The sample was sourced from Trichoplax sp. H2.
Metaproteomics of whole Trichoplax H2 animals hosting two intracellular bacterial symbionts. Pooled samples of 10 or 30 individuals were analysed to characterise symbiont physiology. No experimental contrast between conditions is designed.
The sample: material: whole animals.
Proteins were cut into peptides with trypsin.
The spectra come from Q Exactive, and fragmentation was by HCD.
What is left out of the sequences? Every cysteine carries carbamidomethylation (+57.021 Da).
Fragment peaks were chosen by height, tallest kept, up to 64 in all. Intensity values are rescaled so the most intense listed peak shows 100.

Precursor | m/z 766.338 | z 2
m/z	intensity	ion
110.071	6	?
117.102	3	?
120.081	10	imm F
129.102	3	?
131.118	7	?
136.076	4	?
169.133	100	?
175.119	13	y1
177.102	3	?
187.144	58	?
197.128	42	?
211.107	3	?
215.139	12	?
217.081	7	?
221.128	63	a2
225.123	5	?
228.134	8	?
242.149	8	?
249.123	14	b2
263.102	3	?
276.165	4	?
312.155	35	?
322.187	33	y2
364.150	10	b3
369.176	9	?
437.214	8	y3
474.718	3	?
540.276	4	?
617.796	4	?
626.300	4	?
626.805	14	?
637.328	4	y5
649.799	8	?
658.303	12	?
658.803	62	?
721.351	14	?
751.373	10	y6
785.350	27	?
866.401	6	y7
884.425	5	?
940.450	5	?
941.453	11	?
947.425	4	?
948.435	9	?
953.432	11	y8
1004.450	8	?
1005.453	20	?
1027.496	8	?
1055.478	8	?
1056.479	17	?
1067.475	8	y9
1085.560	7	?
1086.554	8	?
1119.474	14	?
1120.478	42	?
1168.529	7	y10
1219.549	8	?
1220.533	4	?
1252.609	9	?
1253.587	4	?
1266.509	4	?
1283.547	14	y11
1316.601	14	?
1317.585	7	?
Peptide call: TFDTNSDNSIDFR, probability 99%
Mods: none; Molecular formula: C64H94N18O26; Monoisotopic mass: 1530.6587 Da; Explained intensity: 24%; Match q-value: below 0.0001
Likely also present: TIPVDGPYM(ox)TYTR (2+, m/z 765.37): 215.139 b2, 276.165 y2, 540.276 y4, 947.425 y7, 1004.450 y8, 1119.474 y9